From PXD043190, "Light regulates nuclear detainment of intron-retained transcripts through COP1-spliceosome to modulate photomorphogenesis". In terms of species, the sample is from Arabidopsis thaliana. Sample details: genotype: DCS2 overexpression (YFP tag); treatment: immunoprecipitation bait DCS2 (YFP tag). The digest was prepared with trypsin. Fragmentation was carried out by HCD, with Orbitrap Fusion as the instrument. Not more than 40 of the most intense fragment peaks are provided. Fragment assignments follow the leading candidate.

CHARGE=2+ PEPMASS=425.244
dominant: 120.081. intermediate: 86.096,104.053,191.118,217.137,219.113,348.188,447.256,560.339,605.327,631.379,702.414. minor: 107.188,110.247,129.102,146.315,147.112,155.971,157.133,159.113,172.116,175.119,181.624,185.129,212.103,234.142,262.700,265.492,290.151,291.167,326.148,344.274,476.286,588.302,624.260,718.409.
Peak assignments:
86.096,imm(L/I)
120.081,imm(F)
129.102,y1-H2O
147.112,y1
157.133,internal AI-CO
185.129,internal AI
191.118,a2
219.113,b2
234.142,y2
290.151,b3
291.167,y3
348.188,y4
447.256,y5
560.339,y6
631.379,y7
702.414,y8
Match: FAAIVGGSK
ID confidence: 0.99
Lower-ranked matches: none in contention
Mods: none | Theoretical neutral mass: 848.4756 Da | Share of listed intensity explained: 70% | Cleavages seen: 8 of 8 | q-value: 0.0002 | Peptide ends: one end was not made by the enzyme